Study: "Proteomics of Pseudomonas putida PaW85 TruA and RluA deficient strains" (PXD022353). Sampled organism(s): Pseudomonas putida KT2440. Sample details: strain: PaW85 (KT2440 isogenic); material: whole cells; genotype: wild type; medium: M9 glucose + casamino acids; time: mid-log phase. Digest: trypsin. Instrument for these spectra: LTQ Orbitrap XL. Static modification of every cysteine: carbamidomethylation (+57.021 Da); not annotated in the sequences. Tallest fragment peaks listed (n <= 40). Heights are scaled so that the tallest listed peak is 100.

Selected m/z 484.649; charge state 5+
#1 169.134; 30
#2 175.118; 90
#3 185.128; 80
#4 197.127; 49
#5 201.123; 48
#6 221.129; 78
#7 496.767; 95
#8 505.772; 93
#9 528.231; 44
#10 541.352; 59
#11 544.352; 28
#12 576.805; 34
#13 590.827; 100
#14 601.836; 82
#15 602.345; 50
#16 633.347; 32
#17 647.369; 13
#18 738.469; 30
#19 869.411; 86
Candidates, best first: {"NNEFDHANLALGIEEAHALGKR": "fairly high, 90%"}
Formula: C104H163N33O34 | Matched intensity: 48% | Bonds covered: 6 of 21 | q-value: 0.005 | Taxon: Pseudomonas putida | Neutral mass: 2418.209 Da | Order not fixed by the main ion series: N1-L9, G12-I13, E14-H17, A18-K21
Fragment annotation:
y1: 175.118
y5: 544.352
y9++: 505.772
y11++: 590.827
y12++: 647.369
b9++: 528.231
y9-H2O++: 496.767
LA internal: 185.128